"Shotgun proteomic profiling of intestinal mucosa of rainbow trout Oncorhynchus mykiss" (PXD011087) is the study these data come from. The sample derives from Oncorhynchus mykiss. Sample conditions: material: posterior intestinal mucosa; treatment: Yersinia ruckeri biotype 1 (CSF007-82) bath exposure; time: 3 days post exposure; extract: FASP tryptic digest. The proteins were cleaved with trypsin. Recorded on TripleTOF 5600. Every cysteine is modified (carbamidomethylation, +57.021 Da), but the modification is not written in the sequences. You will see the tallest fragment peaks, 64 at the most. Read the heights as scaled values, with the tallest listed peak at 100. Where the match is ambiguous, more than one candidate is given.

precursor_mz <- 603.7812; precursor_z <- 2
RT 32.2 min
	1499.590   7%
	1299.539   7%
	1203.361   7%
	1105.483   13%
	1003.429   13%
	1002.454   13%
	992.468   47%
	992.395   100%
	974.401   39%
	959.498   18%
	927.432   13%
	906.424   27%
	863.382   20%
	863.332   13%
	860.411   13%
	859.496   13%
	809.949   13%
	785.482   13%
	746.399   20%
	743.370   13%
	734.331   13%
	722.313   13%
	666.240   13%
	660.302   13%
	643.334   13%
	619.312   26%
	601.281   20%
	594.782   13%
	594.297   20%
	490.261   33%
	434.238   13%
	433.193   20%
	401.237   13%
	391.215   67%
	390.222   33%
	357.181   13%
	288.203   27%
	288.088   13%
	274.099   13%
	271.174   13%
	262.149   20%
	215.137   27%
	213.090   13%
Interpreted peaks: 288.20 y2+, 490.26 y4+, 619.31 y5+, 734.33 y6+, 863.38 y7+, 1105.48 y9+, 215.14 b2+, 271.17 y2-NH3+, 974.40 y8-H2O+, 594.78 prec-H2O++
Best candidate: TIEEDESDLR
Posterior probability: 0.99
Also possible: none in contention
Chemical formula: C48H79N13O23
Monoisotopic mass: 1205.5412 Da
Cleavages seen: 7 of 9
Source protein: N-ethylmaleimide-sensitive factor attachment protein, alpha b (napab, A0A8K9XIG2)
Residues: 286-295
Organism: Oncorhynchus mykiss
Neutral mass: 1205.548 Da
Stretches of unproven order: S7-D8, L9-R10